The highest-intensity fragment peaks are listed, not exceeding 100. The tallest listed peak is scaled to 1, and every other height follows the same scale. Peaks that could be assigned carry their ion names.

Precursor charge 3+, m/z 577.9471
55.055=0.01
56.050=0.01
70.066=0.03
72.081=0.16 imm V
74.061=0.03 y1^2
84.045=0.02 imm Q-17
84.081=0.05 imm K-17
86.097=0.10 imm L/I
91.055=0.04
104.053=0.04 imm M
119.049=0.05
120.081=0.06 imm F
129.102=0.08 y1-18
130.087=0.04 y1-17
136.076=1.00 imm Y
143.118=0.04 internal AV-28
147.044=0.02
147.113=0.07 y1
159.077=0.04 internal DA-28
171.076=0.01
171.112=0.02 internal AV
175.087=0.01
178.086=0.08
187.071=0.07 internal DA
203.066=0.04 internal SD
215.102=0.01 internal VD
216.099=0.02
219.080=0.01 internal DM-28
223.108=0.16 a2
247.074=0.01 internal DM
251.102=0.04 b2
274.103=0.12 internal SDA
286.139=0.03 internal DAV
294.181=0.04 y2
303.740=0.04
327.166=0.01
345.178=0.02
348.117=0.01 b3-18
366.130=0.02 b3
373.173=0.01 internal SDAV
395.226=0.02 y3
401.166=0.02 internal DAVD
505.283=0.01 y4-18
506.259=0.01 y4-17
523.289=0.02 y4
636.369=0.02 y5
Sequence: YSDAVDMADKIQTFK
Confidence: firm
Competing matches: none close
Elemental formula: C76H118N18O26S | Intensity explained: 88% | Bonds covered: 7 of 14 | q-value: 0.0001 | Neutral mass: 1730.819 Da | Order not shown by the fragments: Y1-S2, A4-K10

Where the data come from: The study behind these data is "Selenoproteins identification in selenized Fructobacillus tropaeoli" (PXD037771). Sample species: Fructobacillus tropaeoli. Sample conditions: strain: CRL 2034; material: cell-free extract; medium: MRSf; time: 24 h growth; extract: size-exclusion chromatography selenium peak fraction, trypsin digest. The digest was prepared with trypsin. For these measurements the instrument was Q Exactive HF and fragmentation was done by HCD.